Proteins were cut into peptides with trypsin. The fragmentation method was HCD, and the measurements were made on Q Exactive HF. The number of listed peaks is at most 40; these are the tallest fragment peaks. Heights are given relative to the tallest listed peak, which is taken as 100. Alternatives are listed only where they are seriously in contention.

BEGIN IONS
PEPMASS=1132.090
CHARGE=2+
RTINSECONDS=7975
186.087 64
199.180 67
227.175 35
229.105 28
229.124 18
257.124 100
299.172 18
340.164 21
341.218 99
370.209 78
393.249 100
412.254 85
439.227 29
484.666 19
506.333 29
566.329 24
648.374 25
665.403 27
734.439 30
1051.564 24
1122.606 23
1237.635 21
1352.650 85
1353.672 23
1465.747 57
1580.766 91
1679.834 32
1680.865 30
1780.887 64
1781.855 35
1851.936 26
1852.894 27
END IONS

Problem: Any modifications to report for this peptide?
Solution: Modifications to report: none.

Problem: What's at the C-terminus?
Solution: Lysine, symbol K.

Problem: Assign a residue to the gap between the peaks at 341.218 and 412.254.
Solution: The spacing of 71.036 matches alanine (A), whose residue mass is 71.037.

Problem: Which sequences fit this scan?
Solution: LINAATVDLDDASTEDLIFVK
Chance of being right: 99%

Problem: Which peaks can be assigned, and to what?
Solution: y3 393.25; y4 506.33; y6 734.44; y9 1051.56; y10 1122.61; y11 1237.64; y12 1352.65; y13 1465.75; y14 1580.77; y15 1679.83; y16 1780.89; y17 1851.94; b2 227.18; b3 341.22; b4 412.25; b6-H2O 566.33; b7-H2O 665.40; b18-H2O 1852.89; a2 199.18; internal NA 186.09; internal NAA 257.12; internal INA 299.17; internal INAA 370.21

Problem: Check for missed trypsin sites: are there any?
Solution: There are none.

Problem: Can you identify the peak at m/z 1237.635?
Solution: mz=1237.635; ion=y11; description=the last 11 residues (DASTEDLIFVK), charge 1+